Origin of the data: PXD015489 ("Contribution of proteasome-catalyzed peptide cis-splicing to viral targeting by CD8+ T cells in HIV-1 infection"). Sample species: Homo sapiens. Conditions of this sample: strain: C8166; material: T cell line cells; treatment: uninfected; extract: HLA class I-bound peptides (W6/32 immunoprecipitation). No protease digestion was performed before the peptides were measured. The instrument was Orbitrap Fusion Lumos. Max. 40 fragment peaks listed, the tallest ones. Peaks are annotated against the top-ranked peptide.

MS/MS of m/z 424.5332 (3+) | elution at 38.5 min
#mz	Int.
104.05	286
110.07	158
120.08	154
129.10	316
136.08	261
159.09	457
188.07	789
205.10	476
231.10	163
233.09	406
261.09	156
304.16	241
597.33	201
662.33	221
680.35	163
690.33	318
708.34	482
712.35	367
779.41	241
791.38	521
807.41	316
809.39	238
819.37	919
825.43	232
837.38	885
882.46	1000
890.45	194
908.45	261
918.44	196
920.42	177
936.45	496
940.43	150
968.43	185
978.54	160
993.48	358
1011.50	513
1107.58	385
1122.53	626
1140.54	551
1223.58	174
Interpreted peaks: 882.46 y7, 1122.53 y9-H2O, 1140.54 y9, 1011.50 y8, 205.10 y1, 159.09 immonium W, 233.09 a2, 712.35 y5, 993.48 y8-H2O, 104.05 immonium M, 304.16 y2, 825.43 y6, 597.33 y4, 968.43 b8, 110.07 immonium H, 261.09 b2, 940.43 a8
Leading candidate: MEEGIDRHVW, firm
Mods: none; Molecular formula: C55H82N16O17S; Mass error: +1.0 ppm; Matched intensity: 44%; Backbone bonds with an ion: 8 of 9; From protein: Tubulin delta chain (TUBD1, Q9UJT1); Protein positions: 309-318; Measured neutral mass: 1270.578 Da